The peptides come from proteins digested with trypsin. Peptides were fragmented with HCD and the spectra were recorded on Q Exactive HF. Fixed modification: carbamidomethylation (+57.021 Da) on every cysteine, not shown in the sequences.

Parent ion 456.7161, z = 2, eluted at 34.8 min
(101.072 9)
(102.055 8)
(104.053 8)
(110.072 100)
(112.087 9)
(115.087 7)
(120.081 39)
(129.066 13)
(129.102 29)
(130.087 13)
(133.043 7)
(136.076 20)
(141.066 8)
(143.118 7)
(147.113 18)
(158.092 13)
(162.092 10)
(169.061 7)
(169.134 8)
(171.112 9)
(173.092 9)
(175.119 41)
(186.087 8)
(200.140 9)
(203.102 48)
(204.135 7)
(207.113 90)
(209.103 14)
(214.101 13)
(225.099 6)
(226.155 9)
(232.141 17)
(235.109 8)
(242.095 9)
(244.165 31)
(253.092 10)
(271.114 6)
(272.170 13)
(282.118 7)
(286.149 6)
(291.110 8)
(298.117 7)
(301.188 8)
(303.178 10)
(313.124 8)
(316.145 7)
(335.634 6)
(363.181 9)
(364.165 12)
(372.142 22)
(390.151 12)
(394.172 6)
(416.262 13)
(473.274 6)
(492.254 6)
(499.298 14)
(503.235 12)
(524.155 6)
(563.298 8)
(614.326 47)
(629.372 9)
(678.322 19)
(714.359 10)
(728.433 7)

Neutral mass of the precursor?
Evaluating 2 × (m/z − 1.00728) gives 911.418 Da.

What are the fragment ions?
y1 = 175.119, y2 = 303.178, y3 = 416.262, y4 = 563.298, y5 = 678.322, b2 = 235.109, y1-17 = 158.092, y2-17 = 286.149, y4-64 = 499.298, y5-64 = 614.326, a2 = 207.113, Q immonium = 101.072, M immonium = 104.053, R-17 immonium = 112.087, F immonium = 120.081

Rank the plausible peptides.
SFDM(ox)LQR, very strong, 99%

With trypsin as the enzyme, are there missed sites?
No.

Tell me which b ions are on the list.
b2.